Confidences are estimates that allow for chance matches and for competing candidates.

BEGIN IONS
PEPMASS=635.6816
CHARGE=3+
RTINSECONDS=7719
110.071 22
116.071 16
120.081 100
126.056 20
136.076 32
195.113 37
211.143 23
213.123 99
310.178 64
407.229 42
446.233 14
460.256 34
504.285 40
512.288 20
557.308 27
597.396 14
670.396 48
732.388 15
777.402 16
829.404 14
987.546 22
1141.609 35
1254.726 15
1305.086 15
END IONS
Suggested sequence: IPPPPPAPYGPGIFPPPPP (confidence 99%)
Modified residues: none
Precursor error: -0.4 ppm
Intensity explained: 79%
Bonds covered: 8 of 18
Source protein: Submaxillary gland androgen-regulated protein 3B (SMR3B, P02814)
Residues: 59-77
Cleavage: one end was not made by the enzyme
Order taken from the database: I1-P2, P3-A7, P8-G12, I13-F14
Labelled peaks:
116.071: y(1)
120.081: F immonium
136.076: Y immonium
195.113: y(2)-H2O
211.143: b(2)
213.123: y(2)
310.178: y(3)
407.229: y(4)
460.256: int. PPPPA
504.285: y(5)
512.288: int. PGIFP
557.308: int. PPPPPA
670.396: b(7)
1141.609: b(12)

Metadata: The sample was sourced from Homo sapiens. Enzyme used for proteolysis: trypsin. MS/MS fragmentation: HCD.